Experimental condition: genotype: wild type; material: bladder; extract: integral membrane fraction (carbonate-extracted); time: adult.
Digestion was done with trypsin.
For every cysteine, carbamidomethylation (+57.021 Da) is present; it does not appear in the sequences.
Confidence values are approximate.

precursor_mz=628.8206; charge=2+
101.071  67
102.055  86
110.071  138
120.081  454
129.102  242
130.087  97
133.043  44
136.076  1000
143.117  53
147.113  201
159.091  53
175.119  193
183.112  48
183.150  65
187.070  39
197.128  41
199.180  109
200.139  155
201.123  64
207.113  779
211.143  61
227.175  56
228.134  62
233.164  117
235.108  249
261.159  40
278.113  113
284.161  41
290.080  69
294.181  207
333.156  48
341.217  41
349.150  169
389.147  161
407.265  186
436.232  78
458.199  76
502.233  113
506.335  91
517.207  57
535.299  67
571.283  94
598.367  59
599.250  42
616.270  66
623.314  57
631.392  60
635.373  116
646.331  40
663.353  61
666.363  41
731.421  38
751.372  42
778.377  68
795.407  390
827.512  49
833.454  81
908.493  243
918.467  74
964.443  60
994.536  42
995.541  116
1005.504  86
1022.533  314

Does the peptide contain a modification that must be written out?
Nope.

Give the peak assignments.
- y(1), 147.113
- y(2), 294.181
- y(3), 407.265
- y(4), 506.335
- y(5), 635.373
- y(6), 795.407
- y(7), 908.493
- y(8), 1022.533
- b(2), 235.108
- b(3), 349.150
- y(1)-H2O, 129.102
- y(1)-NH3, 130.087
- y(6)-NH3, 778.377
- y(8)-NH3, 1005.504
- a(2), 207.113
- int. NL-CO, 200.139
- int. NL, 228.134
- int. LF-CO, 233.164
- int. LF, 261.159
- int. YN, 278.113
- int. CE, 290.080
- int. CEV, 389.147
- int. LCEV, 502.233
- int. NLCE, 517.207
- imm E, 102.055
- imm F, 120.081
- imm C(cam), 133.043
- imm Y, 136.076

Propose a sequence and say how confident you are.
AYNLCEVLFK, very high

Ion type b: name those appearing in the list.
b2 and b3.

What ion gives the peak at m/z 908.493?
For m/z 908.493, the assignment is y(7): the last 7 residues (LCEVLFK), charge 1+.